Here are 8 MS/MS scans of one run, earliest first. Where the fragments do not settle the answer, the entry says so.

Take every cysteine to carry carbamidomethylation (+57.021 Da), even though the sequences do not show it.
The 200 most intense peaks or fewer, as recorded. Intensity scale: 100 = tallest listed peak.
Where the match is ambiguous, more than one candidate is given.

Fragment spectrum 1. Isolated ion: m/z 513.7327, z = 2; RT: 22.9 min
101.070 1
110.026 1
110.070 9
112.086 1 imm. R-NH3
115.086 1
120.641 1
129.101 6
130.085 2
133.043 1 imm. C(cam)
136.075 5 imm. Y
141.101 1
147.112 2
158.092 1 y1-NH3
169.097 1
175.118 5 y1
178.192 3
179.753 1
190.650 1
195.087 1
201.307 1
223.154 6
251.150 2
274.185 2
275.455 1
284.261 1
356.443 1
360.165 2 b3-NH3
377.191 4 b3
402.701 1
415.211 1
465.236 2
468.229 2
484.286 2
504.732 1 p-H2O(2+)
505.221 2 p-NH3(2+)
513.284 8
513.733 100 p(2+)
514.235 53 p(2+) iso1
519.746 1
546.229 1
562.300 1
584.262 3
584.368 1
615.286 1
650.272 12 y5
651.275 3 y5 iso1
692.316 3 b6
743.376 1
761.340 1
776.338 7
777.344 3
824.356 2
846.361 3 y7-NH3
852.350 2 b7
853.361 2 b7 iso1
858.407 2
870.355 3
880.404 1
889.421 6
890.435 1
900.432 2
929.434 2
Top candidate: YGRPSMCR
Confidence: leaning

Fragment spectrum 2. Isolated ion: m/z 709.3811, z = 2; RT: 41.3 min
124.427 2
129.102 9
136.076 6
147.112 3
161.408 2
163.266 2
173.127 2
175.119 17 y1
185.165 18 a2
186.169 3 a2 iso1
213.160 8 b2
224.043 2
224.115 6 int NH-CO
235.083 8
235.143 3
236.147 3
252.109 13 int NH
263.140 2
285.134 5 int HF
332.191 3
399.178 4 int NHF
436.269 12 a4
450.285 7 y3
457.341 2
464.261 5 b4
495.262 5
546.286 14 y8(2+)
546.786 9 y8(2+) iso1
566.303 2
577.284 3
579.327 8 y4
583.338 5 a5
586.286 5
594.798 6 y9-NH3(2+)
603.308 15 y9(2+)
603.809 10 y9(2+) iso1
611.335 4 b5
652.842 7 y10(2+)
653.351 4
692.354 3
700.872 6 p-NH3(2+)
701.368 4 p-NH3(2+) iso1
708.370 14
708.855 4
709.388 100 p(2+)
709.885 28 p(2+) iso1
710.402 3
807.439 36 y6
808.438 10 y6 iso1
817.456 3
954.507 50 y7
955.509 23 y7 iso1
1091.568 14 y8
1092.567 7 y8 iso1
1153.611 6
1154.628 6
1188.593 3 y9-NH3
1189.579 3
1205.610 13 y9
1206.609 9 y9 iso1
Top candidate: LVNHFVEEFKR
Confidence: confident
Cleavages seen: 8 of 10
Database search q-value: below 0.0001
Taxon: Homo sapiens

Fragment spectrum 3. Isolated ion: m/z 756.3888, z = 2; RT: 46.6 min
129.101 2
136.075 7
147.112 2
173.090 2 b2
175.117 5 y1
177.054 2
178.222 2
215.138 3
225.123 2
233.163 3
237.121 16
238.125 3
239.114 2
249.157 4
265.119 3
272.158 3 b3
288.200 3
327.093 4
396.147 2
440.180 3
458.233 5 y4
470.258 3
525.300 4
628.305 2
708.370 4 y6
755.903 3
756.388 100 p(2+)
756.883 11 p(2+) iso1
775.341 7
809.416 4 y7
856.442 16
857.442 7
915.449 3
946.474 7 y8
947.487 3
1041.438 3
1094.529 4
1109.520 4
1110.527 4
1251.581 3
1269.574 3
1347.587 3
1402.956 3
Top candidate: TAVFFHTHLPEGR
Confidence: confident
Cleavages seen: 7 of 12
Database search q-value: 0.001
Taxon: Homo sapiens

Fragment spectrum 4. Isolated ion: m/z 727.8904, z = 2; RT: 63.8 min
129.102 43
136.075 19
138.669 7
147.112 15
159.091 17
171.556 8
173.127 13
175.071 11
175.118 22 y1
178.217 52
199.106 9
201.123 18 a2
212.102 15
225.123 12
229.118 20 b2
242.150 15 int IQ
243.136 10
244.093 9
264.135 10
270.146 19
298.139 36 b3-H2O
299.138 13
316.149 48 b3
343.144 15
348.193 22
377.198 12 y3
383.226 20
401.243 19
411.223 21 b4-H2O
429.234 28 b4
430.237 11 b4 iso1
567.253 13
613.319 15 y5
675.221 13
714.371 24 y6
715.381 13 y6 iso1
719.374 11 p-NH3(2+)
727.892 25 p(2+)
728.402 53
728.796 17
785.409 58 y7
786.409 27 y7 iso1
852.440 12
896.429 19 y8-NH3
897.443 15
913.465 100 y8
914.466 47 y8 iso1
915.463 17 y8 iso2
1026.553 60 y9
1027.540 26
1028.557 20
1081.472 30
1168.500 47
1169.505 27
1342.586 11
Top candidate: LDSLIQATHVAMR
Confidence: confident
Cleavages seen: 9 of 12
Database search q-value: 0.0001
Taxon: Homo sapiens

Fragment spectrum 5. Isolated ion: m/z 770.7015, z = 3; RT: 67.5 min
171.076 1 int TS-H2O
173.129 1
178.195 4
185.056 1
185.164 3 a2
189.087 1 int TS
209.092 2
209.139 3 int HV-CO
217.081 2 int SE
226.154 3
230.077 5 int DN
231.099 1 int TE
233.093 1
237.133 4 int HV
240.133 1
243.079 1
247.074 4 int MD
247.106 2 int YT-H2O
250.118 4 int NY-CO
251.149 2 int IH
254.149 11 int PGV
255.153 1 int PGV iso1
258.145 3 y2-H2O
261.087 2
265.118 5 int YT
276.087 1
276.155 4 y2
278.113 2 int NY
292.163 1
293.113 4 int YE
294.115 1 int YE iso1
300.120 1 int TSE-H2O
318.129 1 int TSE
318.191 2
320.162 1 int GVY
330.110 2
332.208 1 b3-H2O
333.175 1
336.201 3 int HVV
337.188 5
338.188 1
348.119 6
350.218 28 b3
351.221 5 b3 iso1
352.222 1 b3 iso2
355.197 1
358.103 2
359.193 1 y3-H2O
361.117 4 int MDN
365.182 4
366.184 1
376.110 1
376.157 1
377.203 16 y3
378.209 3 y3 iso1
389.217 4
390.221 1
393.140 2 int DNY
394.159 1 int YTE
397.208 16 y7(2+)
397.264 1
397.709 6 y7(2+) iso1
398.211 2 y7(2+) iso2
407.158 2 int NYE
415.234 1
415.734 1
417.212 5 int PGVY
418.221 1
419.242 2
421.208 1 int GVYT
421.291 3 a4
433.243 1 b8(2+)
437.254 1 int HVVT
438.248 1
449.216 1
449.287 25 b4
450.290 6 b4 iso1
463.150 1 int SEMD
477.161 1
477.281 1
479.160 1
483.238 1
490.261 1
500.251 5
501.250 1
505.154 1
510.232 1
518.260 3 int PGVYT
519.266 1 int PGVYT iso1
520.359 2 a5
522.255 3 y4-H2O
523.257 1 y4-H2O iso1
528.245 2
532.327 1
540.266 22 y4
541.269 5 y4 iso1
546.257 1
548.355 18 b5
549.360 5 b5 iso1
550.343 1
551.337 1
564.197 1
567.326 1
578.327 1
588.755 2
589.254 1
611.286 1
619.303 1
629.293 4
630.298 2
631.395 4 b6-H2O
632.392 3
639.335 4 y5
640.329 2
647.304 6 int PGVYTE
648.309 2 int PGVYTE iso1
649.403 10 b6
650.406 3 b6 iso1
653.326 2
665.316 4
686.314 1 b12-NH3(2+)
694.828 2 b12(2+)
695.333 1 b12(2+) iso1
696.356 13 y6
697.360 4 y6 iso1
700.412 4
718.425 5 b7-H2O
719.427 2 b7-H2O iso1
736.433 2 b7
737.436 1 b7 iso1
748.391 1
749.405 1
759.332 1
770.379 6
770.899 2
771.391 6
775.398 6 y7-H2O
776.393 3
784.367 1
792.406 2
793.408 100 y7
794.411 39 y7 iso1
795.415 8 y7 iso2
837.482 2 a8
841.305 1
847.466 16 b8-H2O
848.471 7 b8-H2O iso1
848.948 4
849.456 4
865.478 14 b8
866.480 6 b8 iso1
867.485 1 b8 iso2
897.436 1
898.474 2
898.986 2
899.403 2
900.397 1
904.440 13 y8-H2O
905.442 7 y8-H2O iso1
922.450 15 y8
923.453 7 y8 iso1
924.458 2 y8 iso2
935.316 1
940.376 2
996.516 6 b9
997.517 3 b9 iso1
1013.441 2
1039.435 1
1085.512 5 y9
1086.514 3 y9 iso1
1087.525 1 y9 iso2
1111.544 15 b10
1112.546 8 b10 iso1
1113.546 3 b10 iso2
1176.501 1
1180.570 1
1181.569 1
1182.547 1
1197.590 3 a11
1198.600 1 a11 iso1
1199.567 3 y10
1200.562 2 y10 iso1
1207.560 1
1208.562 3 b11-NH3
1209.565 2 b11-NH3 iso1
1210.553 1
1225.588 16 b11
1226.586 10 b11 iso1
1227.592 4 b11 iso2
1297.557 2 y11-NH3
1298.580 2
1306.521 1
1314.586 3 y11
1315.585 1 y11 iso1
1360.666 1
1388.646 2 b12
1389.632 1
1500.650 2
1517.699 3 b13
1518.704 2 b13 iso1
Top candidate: VIHVVTSEMDNYEPGVYTEK
Confidence: confident
Cleavages seen: 16 of 19
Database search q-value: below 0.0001
Taxon: Homo sapiens

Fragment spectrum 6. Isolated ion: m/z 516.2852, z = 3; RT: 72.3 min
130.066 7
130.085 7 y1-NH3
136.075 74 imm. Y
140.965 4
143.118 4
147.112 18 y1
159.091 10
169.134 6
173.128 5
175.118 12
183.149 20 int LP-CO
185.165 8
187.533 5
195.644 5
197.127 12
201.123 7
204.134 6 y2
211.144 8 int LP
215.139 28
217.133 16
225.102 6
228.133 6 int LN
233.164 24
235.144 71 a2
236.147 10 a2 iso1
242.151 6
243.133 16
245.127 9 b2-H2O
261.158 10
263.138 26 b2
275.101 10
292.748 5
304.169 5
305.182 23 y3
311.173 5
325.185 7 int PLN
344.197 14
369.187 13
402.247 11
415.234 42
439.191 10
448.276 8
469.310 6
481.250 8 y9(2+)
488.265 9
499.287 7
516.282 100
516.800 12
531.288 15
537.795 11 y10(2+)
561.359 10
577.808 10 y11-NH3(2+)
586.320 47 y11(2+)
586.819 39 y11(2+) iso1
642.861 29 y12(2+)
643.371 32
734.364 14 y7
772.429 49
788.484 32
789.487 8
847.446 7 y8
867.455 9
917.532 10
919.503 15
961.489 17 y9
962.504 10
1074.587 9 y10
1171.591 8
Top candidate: YVLPLNIDKADTGK
Confidence: confident
Cleavages seen: 9 of 13
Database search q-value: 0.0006
Taxon: Homo sapiens

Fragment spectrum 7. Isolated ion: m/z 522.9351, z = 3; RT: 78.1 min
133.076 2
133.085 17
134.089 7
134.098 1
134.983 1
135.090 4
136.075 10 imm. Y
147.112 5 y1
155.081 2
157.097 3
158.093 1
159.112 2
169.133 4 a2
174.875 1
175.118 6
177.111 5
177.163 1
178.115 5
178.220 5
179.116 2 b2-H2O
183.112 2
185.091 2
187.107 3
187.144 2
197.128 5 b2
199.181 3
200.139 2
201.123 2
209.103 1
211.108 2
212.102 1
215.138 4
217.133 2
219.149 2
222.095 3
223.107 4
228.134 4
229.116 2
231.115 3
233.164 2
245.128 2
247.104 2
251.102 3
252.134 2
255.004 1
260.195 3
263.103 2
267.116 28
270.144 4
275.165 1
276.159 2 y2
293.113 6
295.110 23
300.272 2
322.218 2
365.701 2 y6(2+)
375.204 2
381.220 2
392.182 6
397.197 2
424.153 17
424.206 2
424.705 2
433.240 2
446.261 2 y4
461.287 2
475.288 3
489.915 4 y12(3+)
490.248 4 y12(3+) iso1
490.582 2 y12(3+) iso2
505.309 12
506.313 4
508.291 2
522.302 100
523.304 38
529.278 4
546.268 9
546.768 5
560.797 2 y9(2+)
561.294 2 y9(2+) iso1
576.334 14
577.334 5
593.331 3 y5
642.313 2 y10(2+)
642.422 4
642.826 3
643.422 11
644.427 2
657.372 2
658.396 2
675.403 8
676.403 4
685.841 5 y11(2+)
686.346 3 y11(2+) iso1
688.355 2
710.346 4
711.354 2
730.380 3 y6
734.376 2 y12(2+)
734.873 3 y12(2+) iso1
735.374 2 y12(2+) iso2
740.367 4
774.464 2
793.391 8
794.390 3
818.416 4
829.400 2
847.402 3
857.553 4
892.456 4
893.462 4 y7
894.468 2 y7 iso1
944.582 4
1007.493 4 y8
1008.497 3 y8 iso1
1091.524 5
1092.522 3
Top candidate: VPSYLNYHFLGEK
Confidence: fairly confident
Cleavages seen: 11 of 12
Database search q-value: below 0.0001
Taxon: Homo sapiens
Further peaks fit a co-eluting peptide: VQFVPFHSDLGYR (3+), giving 175.118 = y1 | 228.134 = b2 | 375.204 = b3 | 508.291 = y4 | 710.346 = y6 | 847.402 = y7 | 1091.524 = y9

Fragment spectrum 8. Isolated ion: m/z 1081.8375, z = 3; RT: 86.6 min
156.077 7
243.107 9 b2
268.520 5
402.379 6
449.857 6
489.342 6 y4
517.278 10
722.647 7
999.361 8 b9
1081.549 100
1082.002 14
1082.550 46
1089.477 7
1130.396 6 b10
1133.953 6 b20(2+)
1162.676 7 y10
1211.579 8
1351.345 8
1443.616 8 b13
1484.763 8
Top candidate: NQCTDHGADMISIHNEEENAFILDTLKK
Confidence: fairly confident
Cleavages seen: 7 of 27
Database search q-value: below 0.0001

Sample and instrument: Species of origin: Homo sapiens. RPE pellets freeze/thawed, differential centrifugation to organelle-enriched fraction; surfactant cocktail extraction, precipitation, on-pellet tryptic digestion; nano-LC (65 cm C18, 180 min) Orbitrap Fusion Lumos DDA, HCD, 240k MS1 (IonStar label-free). Conditions of this sample: material: retinal pigment epithelium, organelle-enriched fraction; clinical group: no AMD (Minnesota Grading System stage 1). enzyme=trypsin. Instrument = Orbitrap Fusion Lumos.